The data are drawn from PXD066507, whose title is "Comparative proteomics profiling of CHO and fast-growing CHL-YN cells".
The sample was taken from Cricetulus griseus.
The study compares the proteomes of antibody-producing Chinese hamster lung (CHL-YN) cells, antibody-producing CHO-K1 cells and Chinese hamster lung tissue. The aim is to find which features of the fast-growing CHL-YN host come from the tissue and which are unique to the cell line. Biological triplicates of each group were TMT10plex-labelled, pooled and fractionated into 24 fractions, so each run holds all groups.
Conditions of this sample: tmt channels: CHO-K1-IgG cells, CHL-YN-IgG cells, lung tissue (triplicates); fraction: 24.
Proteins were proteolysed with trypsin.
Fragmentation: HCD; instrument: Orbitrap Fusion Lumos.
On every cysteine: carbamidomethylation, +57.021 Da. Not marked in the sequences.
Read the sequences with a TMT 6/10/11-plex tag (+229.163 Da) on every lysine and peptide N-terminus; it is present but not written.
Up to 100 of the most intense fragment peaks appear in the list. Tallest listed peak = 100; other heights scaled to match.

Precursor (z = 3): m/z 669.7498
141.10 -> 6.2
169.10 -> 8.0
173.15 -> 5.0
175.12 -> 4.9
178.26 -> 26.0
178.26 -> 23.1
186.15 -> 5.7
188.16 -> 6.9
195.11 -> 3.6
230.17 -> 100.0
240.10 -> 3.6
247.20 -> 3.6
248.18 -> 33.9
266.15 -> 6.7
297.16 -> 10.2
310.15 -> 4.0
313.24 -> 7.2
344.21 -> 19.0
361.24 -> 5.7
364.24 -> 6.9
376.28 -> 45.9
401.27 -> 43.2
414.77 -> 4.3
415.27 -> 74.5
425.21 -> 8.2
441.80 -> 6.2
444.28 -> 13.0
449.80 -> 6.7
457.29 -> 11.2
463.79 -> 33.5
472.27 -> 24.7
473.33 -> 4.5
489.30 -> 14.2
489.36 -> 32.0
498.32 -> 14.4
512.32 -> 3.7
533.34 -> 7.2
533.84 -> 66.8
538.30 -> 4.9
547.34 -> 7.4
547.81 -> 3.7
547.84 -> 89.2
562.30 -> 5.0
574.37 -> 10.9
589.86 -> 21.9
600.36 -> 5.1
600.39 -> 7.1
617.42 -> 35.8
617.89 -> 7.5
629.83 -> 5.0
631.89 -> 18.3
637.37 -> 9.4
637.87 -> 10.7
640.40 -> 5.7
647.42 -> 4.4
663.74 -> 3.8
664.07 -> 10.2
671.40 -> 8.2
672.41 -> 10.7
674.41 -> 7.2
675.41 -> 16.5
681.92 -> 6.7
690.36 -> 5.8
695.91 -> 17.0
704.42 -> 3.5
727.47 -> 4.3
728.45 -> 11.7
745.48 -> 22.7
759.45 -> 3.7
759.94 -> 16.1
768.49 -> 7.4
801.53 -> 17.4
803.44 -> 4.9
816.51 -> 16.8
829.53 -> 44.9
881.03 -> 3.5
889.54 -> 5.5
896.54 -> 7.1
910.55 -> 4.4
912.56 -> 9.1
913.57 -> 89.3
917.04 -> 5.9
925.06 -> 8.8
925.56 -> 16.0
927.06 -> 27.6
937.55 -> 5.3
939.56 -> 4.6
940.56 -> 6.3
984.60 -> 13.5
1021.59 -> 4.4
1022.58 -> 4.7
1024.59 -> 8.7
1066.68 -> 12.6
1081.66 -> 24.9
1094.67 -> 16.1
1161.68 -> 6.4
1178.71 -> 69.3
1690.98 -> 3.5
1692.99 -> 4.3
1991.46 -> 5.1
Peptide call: NQKPPAPAQQLK (very strong)
Mods: only the fixed ones
Formula: C82[13C]12H158N21[15N]3O23
Theoretical neutral mass: 2006.2245 Da
Error: +1.5 ppm
Share of listed intensity explained: 64%
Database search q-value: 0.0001
Order not shown by the fragments: none
Fragment annotation: PA-CO internal (141.10); PA internal (169.10); PP internal (195.11); intact tag (230.17); PPA internal (266.15); PAQ internal (297.16); b1 (344.21); y1 (376.28); b3 2+ (415.27); PAQQ internal (425.21); a2 (444.28); y6 2+ (457.29); b4 2+ (463.79); b2 (472.27); y2 (489.36); b5 2+ (512.32); PAQQL internal (538.30); b6 2+ (547.84); PPAPAQ internal (562.30); y9 2+ (589.86); y3-NH3 (600.39); y3 (617.42); b8 2+ (631.89); p-H2O 3+ (663.74); p-NH3 3+ (664.07); b9 2+ (695.91); y4-H2O (727.47); y4-NH3 (728.45); y4 (745.48); b10 2+ (759.94); y10 2+ (768.49); a3 (801.53); y5 (816.51); b3 (829.53); y6-NH3 (896.54); y6 (913.57); y7 (984.60); a6 (1066.68); y8 (1081.66); b6 (1094.67); y9-NH3 (1161.68); y9 (1178.71)